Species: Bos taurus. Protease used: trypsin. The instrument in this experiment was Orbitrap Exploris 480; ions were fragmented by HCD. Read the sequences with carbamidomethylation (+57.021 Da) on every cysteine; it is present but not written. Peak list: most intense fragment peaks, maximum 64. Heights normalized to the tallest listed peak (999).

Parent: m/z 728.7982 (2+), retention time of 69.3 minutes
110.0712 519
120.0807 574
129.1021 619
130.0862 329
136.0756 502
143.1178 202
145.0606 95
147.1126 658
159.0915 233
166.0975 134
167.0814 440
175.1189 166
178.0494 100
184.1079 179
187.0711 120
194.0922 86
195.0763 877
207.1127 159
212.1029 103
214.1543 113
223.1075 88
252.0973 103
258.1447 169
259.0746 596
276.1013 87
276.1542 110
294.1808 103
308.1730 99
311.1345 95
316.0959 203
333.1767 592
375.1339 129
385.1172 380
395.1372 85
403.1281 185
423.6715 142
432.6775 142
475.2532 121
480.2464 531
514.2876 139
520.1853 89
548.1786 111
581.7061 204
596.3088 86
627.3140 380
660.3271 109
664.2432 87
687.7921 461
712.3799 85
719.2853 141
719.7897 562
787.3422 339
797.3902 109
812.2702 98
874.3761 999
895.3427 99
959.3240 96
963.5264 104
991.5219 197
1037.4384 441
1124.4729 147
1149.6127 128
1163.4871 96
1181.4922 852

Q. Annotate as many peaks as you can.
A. 147.1126 -> y1; 276.1542 -> y2; 333.1767 -> y3; 480.2464 -> y4; 627.3140 -> y5; 787.3422 -> y6; 874.3761 -> y7; 1037.4384 -> y8; 1124.4729 -> y9; 1181.4922 -> y10; 276.1013 -> b2; 129.1021 -> y1-H2O; 130.0862 -> y1-NH3; 258.1447 -> y2-H2O; 1163.4871 -> y10-H2O; 212.1029 -> b2-CH4SO; 259.0746 -> b2-NH3; 316.0959 -> b3-NH3; 403.1281 -> b4-NH3; 812.2702 -> b7-H2O; 719.7897 -> p-H2O(2+); 145.0606 -> GS internal; 187.0711 -> GE internal; 395.1372 -> SCF internal; 120.0807 -> Imm-F; 136.0756 -> Imm-Y

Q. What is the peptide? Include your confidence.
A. QM[Oxidation]GSYSCFFGEK
Est. probability: 0.99
Runners-up: n/a

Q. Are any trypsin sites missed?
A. Count: 0.